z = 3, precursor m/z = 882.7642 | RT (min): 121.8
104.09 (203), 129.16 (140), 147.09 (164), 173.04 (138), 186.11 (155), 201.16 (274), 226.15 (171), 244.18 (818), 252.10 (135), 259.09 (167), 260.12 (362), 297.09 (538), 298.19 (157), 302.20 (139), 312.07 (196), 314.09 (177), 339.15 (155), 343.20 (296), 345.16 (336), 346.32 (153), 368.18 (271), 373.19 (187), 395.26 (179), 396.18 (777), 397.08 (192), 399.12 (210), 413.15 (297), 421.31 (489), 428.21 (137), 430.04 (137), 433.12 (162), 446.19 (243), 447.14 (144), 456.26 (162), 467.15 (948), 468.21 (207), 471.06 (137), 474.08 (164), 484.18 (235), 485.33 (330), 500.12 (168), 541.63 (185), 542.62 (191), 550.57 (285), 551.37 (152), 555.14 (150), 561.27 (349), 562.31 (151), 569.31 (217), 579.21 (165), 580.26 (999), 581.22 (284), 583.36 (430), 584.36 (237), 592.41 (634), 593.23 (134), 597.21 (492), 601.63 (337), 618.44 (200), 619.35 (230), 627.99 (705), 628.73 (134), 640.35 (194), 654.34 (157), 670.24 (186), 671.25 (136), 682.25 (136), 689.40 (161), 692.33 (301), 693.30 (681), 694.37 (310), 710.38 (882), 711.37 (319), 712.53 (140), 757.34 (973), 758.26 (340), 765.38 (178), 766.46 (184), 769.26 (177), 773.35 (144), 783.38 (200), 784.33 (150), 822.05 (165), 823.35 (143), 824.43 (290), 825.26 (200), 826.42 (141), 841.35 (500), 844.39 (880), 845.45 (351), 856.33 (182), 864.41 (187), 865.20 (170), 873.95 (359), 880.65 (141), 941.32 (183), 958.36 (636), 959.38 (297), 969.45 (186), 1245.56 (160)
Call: (+57.02)-QQVALLMQMTAEESANSPVDTTPK (likely)
Ion assignments:
- 147.09: y1 +K
- 244.18: y2 +P
- 345.16: y3 +T
- 173.04: y3²⁺
- 446.19: y4 +T
- 561.27: y5 +D
- 757.34: y7 +PV
- 844.39: y8 +S
- 958.36: y9 +N
- 1245.56: y12 +ESA
- 186.11: b1 +(+57.02)-Q
- 314.09: b2 +Q
- 413.15: b3 +V
- 484.18: b4 +A
- 597.21: b5 +L
- 710.38: b6 +L
- 841.35: b7 +M
- 969.45: b8 +Q
- 226.15: y2-H2O
- 428.21: y4-H2O
- 297.09: b2-NH3
- 396.18: b3-NH3
- 467.15: b4-NH3
- 580.26: b5-NH3
- 693.30: b6-NH3
- 824.43: b7-NH3
- 569.31: a5
- 692.33: b6-H2O or b12-H2O²⁺
- 104.09: immonium M
- 397.08: b3-NH3 iso1
- 468.21: b4-NH3 iso1
- 562.31: y5 iso1
- 581.22: b5-NH3 iso1
- 694.37: b6-NH3 iso1
- 711.37: b6 iso1
- 758.26: y7 iso1
- 845.45: y8 iso1
- 959.38: y9 iso1

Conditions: The biological material was derived from Mus musculus. Sample conditions: material: cells; treatment: bait: wild-type EGFP-ANKRD11. The protease here was trypsin. These are HCD spectra. Fragment masses are of low resolution, good to about 0.5 m/z.